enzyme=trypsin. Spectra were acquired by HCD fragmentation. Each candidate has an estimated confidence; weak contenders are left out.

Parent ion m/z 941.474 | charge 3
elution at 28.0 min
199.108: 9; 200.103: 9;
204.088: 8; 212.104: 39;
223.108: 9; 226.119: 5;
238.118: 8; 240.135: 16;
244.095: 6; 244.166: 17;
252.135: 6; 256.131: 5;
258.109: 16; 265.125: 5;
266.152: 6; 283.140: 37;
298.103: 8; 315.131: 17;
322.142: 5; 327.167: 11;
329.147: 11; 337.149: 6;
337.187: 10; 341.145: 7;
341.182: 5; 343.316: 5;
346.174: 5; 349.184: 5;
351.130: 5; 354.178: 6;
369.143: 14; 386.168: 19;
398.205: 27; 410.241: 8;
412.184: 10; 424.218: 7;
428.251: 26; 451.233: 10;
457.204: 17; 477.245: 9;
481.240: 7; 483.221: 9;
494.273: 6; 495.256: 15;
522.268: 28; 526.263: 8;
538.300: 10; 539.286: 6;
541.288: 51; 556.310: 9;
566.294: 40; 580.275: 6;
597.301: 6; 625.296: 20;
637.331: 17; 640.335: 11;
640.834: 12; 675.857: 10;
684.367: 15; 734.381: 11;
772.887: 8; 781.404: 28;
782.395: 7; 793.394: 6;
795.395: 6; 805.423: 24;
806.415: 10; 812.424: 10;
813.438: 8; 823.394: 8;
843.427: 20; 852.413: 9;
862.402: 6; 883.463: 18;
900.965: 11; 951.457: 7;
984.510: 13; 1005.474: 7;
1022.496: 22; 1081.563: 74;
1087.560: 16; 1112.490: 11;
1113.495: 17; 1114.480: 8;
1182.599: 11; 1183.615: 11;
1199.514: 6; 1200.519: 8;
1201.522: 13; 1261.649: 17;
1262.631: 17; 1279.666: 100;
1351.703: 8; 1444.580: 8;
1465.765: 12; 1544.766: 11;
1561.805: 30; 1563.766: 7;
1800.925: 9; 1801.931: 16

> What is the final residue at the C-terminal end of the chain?
Lysine, K.

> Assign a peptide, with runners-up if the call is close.
AQDAAPAPASAAPAAPNAPTPTAQQQPSPK
Estimated probability: 99%

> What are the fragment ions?
199.108 -> internal-PT, 200.103 -> b2, 212.104 -> internal-PN, 226.119 -> internal-QP, 238.118 -> internal-PAS-H2O, 240.135 -> internal-AAP, 244.095 -> internal-QD, 244.166 -> y2, 256.131 -> internal-PAS, 258.109 -> internal-DAA, 266.152 -> internal-PAP, 283.140 -> internal-APN, 298.103 -> b3-NH3, 315.131 -> b3, 327.167 -> internal-APAS, 337.187 -> internal-APAP, 354.178 -> internal-QQP, 369.143 -> b4-NH3, 386.168 -> b4, 398.205 -> y7-NH3++, 410.241 -> y4-H2O, 424.218 -> internal-PAPAS, 428.251 -> y4, 451.233 -> internal-PAAPN, 457.204 -> b5, 481.240 -> internal-PNAPT, 495.256 -> internal-PAPASA, 522.268 -> internal-PAAPNA, 526.263 -> internal-PTAQQ, 538.300 -> y5-H2O, 539.286 -> y5-NH3, 541.288 -> y10++, 556.310 -> y5, 597.301 -> a7, 625.296 -> b7, 640.335 -> y12++, 640.834 -> y12++ M+1, 675.857 -> y13++, 684.367 -> y6, 772.887 -> y15-NH3++, 781.404 -> y15++, 793.394 -> b9, 795.395 -> y7-NH3, 812.424 -> y7, 843.427 -> y17-H2O++, 862.402 -> b10-H2O, 883.463 -> y8, 900.965 -> y18++, 951.457 -> b11, 984.510 -> y9, 1005.474 -> b12-NH3, 1022.496 -> b12, 1081.563 -> y10, 1182.599 -> y11, 1183.615 -> y25++, 1261.649 -> y12-H2O, 1262.631 -> y12-NH3, 1279.666 -> y12, 1544.766 -> y15-NH3, 1561.805 -> y15, 1800.925 -> y18, 1801.931 -> y18 M+1

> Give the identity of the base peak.
At m/z 1279.666 the ion is y12, which denotes the last 12 residues (PTPTAQQQPSPK), charge 1+.

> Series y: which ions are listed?
y2, y4, y5, y6, y7, y8, y9, y10, y11, y12, y13, y15, y18 and y25.

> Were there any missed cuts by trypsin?
There are none.

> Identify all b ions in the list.
b2, b3, b4, b5, b7, b9, b11 and b12.